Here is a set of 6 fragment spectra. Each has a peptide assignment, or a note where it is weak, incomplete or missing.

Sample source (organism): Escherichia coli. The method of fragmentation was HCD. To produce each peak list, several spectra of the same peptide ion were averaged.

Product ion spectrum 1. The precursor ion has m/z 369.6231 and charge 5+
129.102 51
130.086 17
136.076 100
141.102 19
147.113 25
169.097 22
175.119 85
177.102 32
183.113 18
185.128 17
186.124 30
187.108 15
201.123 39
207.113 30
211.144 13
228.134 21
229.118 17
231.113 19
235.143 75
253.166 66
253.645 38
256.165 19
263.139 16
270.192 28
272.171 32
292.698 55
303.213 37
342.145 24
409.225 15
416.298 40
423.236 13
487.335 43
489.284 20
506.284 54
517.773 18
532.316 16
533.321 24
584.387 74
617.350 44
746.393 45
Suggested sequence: LRPGTHKEDILPALKR - probable, 90%
Formula: C82H142N26O22
Fragment ions:
m/z 175.119: y1
m/z 253.166: b2-NH3
m/z 270.192: b2
m/z 292.698: y5²⁺
m/z 303.213: y2
m/z 416.298: y3
m/z 487.335: y4
m/z 517.773: b9²⁺
m/z 584.387: y5

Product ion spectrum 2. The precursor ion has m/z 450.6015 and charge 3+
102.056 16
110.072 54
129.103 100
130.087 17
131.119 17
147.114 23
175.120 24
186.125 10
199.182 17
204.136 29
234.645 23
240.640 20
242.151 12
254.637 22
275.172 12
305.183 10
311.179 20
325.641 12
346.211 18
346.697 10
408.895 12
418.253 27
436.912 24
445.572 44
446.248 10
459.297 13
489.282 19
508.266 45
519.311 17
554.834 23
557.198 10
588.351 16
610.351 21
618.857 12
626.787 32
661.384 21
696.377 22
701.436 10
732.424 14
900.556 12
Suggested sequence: LQAHAEKLLAAGK - confident, 99%
Formula: C60H104N18O17
Fragment ions:
m/z 102.056: imm(E)
m/z 110.072: imm(H)
m/z 129.103: y1-H2O
m/z 130.087: y1-NH3
m/z 147.114: y1
m/z 186.125: y2-H2O
m/z 204.136: y2
m/z 242.151: b2
m/z 275.172: y3
m/z 346.211: y4
m/z 459.297: y5
m/z 519.311: y10²⁺
m/z 554.834: y11²⁺
m/z 610.351: y12-NH3²⁺
m/z 618.857: y12²⁺
m/z 900.556: y9

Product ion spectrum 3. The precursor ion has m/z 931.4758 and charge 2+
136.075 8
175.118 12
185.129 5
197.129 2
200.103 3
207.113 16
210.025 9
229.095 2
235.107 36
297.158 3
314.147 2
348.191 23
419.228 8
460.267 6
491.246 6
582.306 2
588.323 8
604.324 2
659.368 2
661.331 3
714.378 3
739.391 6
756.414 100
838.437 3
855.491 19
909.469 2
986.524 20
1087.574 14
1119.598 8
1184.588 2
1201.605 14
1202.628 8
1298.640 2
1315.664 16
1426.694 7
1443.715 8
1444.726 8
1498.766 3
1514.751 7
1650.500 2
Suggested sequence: LYAALGEELENGAWAVR - probable, 85%
Formula: C84H128N22O26
Fragment ions:
m/z 136.075: imm(Y)
m/z 175.118: y1
m/z 348.191: b3
m/z 419.228: b4
m/z 659.368: y6
m/z 1426.694: y13-NH3
m/z 1443.715: y13
m/z 1444.726: y13 isotope
m/z 1514.751: y14

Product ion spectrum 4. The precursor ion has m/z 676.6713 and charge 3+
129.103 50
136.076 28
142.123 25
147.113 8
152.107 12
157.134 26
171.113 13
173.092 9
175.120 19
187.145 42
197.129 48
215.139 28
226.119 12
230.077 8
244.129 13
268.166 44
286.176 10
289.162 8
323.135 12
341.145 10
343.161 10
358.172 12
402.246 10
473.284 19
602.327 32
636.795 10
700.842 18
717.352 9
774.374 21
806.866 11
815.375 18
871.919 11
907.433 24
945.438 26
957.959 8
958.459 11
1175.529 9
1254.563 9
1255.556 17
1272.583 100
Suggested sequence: LTAINDKPTEGNGDEALNR - confident, 99%
Formula: C83H138N26O33
Fragment ions:
m/z 173.092: TA internal
m/z 175.120: y1
m/z 187.145: a2
m/z 197.129: b2-H2O
m/z 215.139: b2
m/z 230.077: ND internal
m/z 244.129: DK internal
m/z 268.166: b3-H2O
m/z 286.176: b3
m/z 289.162: y2
m/z 343.161: IND internal
m/z 358.172: NDK internal
m/z 402.246: y3
m/z 473.284: y4
m/z 602.327: y5
m/z 636.795: y12²⁺
m/z 700.842: y13²⁺
m/z 717.352: y6
m/z 774.374: y7
m/z 806.866: y15-NH3²⁺
m/z 815.375: y15²⁺
m/z 871.919: y16²⁺
m/z 907.433: y17²⁺
m/z 945.438: y9
m/z 957.959: y18²⁺
m/z 958.459: y18²⁺ isotope
m/z 1175.529: y11
m/z 1254.563: y12-H2O
m/z 1255.556: y12-NH3
m/z 1272.583: y12

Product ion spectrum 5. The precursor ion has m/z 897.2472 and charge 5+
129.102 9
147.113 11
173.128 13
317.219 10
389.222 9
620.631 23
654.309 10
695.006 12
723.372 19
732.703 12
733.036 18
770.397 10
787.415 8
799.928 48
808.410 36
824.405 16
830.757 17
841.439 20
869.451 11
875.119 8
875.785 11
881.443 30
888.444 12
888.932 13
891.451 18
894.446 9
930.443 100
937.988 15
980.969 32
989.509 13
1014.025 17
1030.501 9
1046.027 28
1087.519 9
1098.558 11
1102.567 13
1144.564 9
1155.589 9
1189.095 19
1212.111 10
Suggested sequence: M(+15.99)KLFAQGTSLDLSHPHVM(+15.99)GILNVTPDSFSDGGTHNSLIDAVK - possible, 60%
Fragment ions:
m/z 129.102: y1-H2O
m/z 147.113: y1
m/z 317.219: y3
m/z 389.222: b3
m/z 620.631: y18³⁺
m/z 654.309: y19³⁺
m/z 695.006: b19³⁺
m/z 732.703: b20³⁺
m/z 733.036: b20³⁺ isotope
m/z 770.397: b21³⁺
m/z 808.410: b22³⁺
m/z 824.405: y16²⁺
m/z 841.439: b23³⁺
m/z 875.119: b24³⁺
m/z 881.443: b16-H2O²⁺
m/z 930.443: y18²⁺
m/z 980.969: y19²⁺
m/z 1030.501: y20²⁺
m/z 1087.519: y21²⁺
m/z 1098.558: b20²⁺
m/z 1212.111: b22²⁺

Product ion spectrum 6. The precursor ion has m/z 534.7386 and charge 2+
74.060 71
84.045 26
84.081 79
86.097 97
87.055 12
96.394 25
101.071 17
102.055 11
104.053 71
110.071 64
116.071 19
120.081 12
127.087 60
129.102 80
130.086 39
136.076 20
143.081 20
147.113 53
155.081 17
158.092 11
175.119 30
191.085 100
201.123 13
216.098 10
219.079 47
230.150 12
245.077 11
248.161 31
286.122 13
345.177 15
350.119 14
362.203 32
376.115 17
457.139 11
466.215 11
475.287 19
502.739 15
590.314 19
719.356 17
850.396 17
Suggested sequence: M(+15.99)AMEDINTK - confident, 99%
Formula: C42H73N11O17S2
Fragment ions:
m/z 74.060: imm(T)
m/z 84.045: imm(E-H2O)
m/z 84.081: imm(K-NH3)
m/z 86.097: imm(L/I)
m/z 87.055: imm(N)
m/z 102.055: imm(E)
m/z 104.053: imm(M)
m/z 129.102: y1-H2O
m/z 130.086: y1-NH3
m/z 147.113: y1
m/z 155.081: b2-CH4SO
m/z 191.085: a2
m/z 216.098: NT internal
m/z 219.079: b2
m/z 230.150: y2-H2O
m/z 245.077: ED internal
m/z 248.161: y2
m/z 286.122: b3-CH4SO
m/z 345.177: y3-NH3
m/z 350.119: b3
m/z 362.203: y3
m/z 376.115: MED internal
m/z 475.287: y4
m/z 502.739: precursor-CH4SO²⁺
m/z 590.314: y5
m/z 719.356: y6
m/z 850.396: y7